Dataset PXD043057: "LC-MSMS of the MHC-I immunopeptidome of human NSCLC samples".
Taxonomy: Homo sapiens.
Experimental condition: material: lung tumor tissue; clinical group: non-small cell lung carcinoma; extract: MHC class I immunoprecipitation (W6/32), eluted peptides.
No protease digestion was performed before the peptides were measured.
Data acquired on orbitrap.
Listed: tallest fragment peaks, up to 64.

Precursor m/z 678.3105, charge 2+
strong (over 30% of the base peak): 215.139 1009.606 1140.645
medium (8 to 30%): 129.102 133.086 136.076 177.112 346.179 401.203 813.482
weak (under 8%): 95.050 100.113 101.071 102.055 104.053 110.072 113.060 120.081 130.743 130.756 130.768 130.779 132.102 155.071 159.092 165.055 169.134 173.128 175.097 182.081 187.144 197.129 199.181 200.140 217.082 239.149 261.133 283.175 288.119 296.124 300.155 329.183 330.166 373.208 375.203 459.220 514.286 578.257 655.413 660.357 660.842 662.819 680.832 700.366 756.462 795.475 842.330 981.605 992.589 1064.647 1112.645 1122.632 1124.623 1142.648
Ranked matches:
1. ITDAIWGSESNY (confidence 99%)
Mods: none
Calculated monoisotopic mass: 1354.6041 Da
Precursor mass error: +1.7 ppm
Matched intensity: 39%
Bonds covered: 7 of 11
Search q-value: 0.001
Organism: Homo sapiens
Measured neutral mass: 1354.606 Da
Order not shown by the fragments: I1-T2, G7-S10
Fragment matches:
- b2, 215.139
- imm Y, 136.076
- b4, 401.203
- y1, 182.081
- int. TDA, 288.119
- y7, 842.330
- b3, 330.166
- a4, 373.208
- imm W, 159.092
- a2, 187.144
- b2-H2O, 197.129
- imm E, 102.055
- b6, 700.366
- y2, 296.124
- b5, 514.286
- int. DAI, 300.155